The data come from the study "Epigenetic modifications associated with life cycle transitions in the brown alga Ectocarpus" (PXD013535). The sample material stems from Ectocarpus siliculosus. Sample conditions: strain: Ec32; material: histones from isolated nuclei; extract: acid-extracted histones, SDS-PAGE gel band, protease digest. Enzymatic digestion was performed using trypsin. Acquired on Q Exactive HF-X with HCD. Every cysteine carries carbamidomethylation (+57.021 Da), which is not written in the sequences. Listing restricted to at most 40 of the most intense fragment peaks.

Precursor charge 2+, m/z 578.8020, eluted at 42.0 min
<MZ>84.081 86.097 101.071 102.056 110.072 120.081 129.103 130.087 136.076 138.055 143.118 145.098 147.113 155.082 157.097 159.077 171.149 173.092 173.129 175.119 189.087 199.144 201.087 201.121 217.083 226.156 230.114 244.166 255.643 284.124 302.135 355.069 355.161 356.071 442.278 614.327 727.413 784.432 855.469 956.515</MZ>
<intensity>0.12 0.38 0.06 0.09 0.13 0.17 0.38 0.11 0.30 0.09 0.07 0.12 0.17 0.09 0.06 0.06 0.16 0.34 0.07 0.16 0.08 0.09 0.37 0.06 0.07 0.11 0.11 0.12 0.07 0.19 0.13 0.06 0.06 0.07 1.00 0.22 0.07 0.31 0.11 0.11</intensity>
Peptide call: AETAGLGDPGLR - very strong
Modified residues: none; Formula: C48H81N15O18; Calculated monoisotopic mass: 1155.5884 Da; Share of listed intensity explained: 57%; Cleavages seen: 7 of 11; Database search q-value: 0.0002; Source protein: glutamate--tRNA ligase (GLURS, D7FN57); Location: 801-812; Neutral mass: 1155.589 Da
Fragment assignments:
immonium L/I 86.097
immonium E 102.056
internal PG 155.082
a2 173.092
y1 175.119
b2 201.087
internal TAG 230.114
b3-H2O 284.124
b3 302.135
b4-H2O 355.161
y4 442.278
y6 614.327
y7 727.413
y8 784.432
y9 855.469
y10 956.515